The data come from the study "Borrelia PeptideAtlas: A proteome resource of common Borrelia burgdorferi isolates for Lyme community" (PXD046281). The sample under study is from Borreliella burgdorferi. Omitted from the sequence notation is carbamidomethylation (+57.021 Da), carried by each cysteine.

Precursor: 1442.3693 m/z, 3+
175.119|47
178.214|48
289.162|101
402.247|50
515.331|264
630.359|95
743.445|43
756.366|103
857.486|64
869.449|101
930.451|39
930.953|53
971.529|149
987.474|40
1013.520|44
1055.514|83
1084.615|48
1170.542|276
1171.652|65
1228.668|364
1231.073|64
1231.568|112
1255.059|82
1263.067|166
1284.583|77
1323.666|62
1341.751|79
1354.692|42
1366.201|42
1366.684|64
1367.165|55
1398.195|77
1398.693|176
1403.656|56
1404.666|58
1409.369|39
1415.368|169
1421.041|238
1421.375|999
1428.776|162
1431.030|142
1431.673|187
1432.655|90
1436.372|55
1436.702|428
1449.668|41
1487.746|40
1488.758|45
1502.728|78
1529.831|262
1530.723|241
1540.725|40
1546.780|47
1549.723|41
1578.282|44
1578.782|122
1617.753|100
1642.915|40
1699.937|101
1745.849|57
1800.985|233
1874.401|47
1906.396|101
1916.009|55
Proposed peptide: NQDRIELGEDNFVSKNNM[+15.9949]STTDTGITSLGSLNNLDLINR
Posterior probability: 99%
Other possibilities: none
Modified residues: oxidation on M18
Chemical formula: C178H294N54O69S
Calculated mass: 4324.0877 Da
Mass error: -0.4 ppm
Share of listed intensity explained: 80%
Precursor neutral mass: 4324.086 Da
Order not shown by the fragments: N1-E6, G8-E9, F12-V13, M18-T21
Marked peaks: 1421.375 p-CH4SO^3 13C, 1436.702 p-NH3^3, 1228.668 y11, 1170.542 b10, 515.331 y4, 1529.831 y14, 1530.723 b13, 1421.041 p-CH4SO^3, 1800.985 y17, 1398.693 y26^2 13C, 1263.067 b22^2, 1428.776 y13, 971.529 y8, 1578.782 y29^2 13C, 756.366 b6, 289.162 y2, 869.449 b7, 1699.937 y16, 1617.753 b14, 630.359 y5, 1055.514 b9, 1341.751 y12, 1502.728 a13, 1284.583 b11, 1398.195 y26^2, 1171.652 y10, 857.486 y7, 1366.684 y26-CH4SO^2 13C, 1745.849 b15, 1436.372 p-H2O^3, 1367.165 y26-CH4SO^2 13C2, 1916.009 y18, 930.953 b16^2 13C, 402.247 y3, 1084.615 y9, 175.119 y1, 1578.282 y29^2, 743.445 y6, 1366.201 y26-CH4SO^2, 1354.692 y25^2, 1540.725 b28-NH3^2, 1642.915 y15, 987.474 b17^2, 930.451 b16^2